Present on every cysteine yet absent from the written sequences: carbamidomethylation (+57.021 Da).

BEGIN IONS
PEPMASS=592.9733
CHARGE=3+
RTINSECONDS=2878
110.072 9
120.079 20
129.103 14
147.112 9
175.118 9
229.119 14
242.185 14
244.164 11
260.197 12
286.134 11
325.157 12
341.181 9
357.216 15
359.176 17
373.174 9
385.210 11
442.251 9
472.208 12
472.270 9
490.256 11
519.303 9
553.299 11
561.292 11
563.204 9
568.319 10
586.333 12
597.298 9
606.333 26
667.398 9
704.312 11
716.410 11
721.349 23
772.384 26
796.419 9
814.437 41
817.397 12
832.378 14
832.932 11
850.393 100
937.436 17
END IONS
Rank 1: VEKVPGGFIEDSCVLK - 90%
PTMs: only the fixed ones | Error: -8.3 ppm | Intensity explained: 52% | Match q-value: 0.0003 | Measured neutral mass: 1775.898 Da | Order not fixed by the main ion series: V1-E2, V4-F8, C13-V14
Peak assignments:
- 120.079: Imm-F
- 129.103: y1-H2O
- 147.112: y1
- 229.119: b2
- 242.185: y2-H2O
- 260.197: y2
- 357.216: b3
- 519.303: y4
- 606.333: y5
- 721.349: y6
- 796.419: b8-H2O
- 814.437: b8
- 832.378: y7-H2O
- 850.393: y7

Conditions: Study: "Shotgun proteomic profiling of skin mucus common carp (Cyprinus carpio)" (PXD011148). Sample species: Cyprinus carpio. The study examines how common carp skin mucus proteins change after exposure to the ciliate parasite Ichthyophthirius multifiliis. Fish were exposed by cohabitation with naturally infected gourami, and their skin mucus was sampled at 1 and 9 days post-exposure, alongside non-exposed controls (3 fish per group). Recorded for this sample: material: skin mucus; treatment: Ichthyophthirius multifiliis exposure by cohabitation; time: 1 day post-exposure; group: exposed 1 day. The protease here was trypsin. The data come from TripleTOF 5600.